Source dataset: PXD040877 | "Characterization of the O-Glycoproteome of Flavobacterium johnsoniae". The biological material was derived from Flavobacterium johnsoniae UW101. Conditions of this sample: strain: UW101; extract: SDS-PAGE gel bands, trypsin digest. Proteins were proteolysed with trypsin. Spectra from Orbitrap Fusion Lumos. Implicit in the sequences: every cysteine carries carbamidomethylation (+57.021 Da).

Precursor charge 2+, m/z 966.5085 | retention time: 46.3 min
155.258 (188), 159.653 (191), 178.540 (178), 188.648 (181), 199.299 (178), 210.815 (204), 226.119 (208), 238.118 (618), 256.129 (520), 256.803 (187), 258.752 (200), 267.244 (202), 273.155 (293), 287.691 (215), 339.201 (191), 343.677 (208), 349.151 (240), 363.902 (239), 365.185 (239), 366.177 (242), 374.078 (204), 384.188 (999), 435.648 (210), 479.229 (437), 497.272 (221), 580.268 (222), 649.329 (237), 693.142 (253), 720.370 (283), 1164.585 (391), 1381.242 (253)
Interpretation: [+42.0106]-VNQIGTLTETIAAVNM[+15.9949]AK
ID confidence: speculative, 35%
Close rivals: none
Precursor neutral mass: 1931.002 Da
Peak assignments:
155.258 188 unassigned
159.653 191 unassigned
178.540 178 unassigned
188.648 181 unassigned
199.299 178 unassigned
210.815 204 unassigned
226.119 208 unassigned
238.118 618 b2-18
256.129 520 b2
256.803 187 unassigned
258.752 200 unassigned
267.244 202 unassigned
273.155 293 unassigned
287.691 215 unassigned
339.201 191 unassigned
343.677 208 unassigned
349.151 240 unassigned
363.902 239 unassigned
365.185 239 y3
366.177 242 b3-18
374.078 204 unassigned
384.188 999 b3
435.648 210 unassigned
479.229 437 y4
497.272 221 b4
580.268 222 unassigned
649.329 237 y6
693.142 253 unassigned
720.370 283 y7
1164.585 391 y11
1381.242 253 unassigned